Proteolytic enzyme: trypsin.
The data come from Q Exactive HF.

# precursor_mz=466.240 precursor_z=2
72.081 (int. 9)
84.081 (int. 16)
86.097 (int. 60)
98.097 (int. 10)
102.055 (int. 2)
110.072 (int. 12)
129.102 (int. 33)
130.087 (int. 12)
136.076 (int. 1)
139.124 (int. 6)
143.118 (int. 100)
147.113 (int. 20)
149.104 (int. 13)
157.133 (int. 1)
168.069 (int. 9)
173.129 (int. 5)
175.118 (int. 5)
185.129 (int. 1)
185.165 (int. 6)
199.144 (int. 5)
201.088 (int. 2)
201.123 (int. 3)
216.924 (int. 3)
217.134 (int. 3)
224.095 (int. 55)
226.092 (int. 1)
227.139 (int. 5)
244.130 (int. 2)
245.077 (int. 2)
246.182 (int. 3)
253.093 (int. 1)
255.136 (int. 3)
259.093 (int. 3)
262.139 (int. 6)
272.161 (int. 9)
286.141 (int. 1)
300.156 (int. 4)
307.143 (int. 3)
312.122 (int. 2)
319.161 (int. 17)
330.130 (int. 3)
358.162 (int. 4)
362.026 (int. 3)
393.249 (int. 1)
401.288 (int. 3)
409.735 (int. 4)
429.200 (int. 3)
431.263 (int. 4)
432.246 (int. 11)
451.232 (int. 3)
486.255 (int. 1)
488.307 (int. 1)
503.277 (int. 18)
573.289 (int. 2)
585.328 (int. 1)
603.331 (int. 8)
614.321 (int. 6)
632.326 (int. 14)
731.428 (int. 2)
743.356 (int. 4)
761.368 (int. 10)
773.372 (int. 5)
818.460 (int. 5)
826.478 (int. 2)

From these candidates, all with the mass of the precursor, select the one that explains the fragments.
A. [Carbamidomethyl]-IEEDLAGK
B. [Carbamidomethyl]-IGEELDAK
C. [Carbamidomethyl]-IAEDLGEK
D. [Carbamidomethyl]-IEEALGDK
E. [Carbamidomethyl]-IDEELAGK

Result: D, [Carbamidomethyl]-IEEALGDK. Matched b and y ions stand at 6 for A, 2 for B, 2 for C, 8 for D and 3 for E.

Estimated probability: 90%
Interpreted peaks: 143.118 = a1; 86.097 = L/I immonium; 129.102 = y1-18; 147.113 = y1; 319.161 = y3; 84.081 = K-17 immonium; 632.326 = y6; 130.087 = y1-17; 432.246 = y4; 761.368 = y7; 272.161 = a2; 262.139 = y2; 614.321 = y6-18; 743.356 = y7-18; 300.156 = b2; 330.130 = EEA internal; 259.093 = EE internal; 429.200 = b3; 201.088 = EA internal; 244.130 = y2-18; 102.055 = E immonium; 312.122 = EEA-18 internal; 286.141 = LGD internal; 486.255 = y5-17; 157.133 = AL-28 internal; 185.129 = AL internal